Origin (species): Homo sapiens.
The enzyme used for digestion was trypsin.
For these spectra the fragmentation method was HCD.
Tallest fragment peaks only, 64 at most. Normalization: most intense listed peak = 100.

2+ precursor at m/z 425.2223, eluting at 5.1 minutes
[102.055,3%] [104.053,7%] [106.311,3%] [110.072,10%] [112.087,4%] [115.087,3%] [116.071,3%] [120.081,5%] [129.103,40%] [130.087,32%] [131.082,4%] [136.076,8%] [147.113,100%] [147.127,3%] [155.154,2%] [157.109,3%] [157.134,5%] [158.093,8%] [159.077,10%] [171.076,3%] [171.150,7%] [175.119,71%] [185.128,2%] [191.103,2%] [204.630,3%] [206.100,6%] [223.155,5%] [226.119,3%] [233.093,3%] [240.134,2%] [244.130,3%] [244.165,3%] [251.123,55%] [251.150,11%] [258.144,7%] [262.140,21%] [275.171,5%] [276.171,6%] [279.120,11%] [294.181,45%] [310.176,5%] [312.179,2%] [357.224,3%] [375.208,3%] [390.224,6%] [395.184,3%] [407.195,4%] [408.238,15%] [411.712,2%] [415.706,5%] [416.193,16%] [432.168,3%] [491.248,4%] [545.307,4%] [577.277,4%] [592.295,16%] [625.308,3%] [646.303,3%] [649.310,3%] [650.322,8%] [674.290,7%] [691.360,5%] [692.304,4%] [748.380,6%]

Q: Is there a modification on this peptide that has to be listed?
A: Negative.

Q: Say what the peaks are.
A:
- y1, 147.113
- y1-H2O, 129.103
- y1-NH3, 130.087
- y5, 592.295
- b2, 159.077
- b3, 258.144
- y7, 748.380
- y2, 275.171
- y6, 691.360
- y4, 491.248
- a2, 131.082
- b3-H2O, 240.134

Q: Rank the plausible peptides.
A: TGVTTDQK
Certainty: fairly high, 90%

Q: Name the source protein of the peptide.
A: Titin (TTN, Q8WZ42), residues 1829 to 1836.

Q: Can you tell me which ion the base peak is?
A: You are looking at y1 at m/z 147.113, which corresponds to the last residue (K), charge 1+.